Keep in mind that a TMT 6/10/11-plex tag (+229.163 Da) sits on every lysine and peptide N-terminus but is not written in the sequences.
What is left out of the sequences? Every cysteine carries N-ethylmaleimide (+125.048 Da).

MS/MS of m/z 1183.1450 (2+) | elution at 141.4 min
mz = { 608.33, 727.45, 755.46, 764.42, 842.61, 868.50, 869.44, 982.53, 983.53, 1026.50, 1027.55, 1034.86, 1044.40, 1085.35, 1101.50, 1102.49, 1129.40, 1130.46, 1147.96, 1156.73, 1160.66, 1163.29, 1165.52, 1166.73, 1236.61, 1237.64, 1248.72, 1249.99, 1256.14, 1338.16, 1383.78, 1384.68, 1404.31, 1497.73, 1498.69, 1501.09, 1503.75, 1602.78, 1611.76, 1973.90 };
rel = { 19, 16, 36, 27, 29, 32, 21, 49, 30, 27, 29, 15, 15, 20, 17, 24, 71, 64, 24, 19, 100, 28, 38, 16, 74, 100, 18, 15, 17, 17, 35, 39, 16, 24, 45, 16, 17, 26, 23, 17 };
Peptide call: YSQFINFPIYVWS[Formyl]SK [possible, 50%] or YSQFINFPIYVWSS[Formyl]K [possible, 40%]
Protein match: Endoplasmin (Hsp90b1, P08113)
Measured neutral mass: 2364.275 Da
Labelled peaks under the best match: b3 = 608.33 | a4 = 727.45 | b4 = 755.46 | y4 = 764.42 | b5 = 868.50 | b5 isotope = 869.44 | b6 = 982.53 | b6 isotope = 983.53 | y6 = 1026.50 | y8 = 1236.61 | y9 = 1383.78 | y10 = 1497.73

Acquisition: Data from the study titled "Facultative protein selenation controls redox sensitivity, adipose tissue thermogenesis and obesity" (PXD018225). Material from Mus musculus was analysed. The peptides result from digestion with trypsin. Spectra were recorded on LTQ Orbitrap Velos using CID fragmentation. MS2 resolution: low (0.5 m/z tolerance).